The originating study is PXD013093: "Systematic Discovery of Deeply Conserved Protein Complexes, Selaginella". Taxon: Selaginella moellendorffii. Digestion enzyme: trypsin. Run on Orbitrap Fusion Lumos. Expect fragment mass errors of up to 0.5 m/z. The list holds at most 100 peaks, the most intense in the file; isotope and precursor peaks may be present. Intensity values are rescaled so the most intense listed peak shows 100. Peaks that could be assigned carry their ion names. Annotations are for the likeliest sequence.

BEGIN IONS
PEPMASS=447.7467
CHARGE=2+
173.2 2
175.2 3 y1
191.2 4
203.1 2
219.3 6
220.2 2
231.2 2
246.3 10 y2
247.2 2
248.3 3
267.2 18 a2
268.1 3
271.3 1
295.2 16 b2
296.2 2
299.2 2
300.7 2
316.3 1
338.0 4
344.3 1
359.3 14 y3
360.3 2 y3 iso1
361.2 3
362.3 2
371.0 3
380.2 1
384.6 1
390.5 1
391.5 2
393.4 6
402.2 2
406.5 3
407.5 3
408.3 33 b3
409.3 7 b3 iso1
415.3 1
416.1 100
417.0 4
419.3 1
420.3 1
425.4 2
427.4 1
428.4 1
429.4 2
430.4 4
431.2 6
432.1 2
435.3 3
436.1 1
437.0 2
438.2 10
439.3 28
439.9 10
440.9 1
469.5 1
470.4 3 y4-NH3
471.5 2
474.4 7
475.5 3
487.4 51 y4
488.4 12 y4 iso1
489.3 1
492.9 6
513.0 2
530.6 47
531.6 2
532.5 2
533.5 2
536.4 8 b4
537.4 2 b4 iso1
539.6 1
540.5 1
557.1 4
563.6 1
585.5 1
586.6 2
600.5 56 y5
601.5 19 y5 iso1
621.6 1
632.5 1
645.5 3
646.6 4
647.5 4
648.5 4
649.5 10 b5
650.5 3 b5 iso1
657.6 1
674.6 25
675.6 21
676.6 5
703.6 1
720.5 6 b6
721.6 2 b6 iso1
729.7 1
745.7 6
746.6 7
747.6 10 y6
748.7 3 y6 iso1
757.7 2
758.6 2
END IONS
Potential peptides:
- M[Oxidation]FIQLAR	high
- M[Oxidation]FIQIAR	very low
Mass alone cannot separate the I and L versions.
Modified residues: oxidation on M1 | Elemental formula: C40H67N11O10S | Calculated mass: 893.4793 Da | Error: -0.5 ppm | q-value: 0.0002 | Precursor neutral mass: 893.479 Da | Order taken from the database: none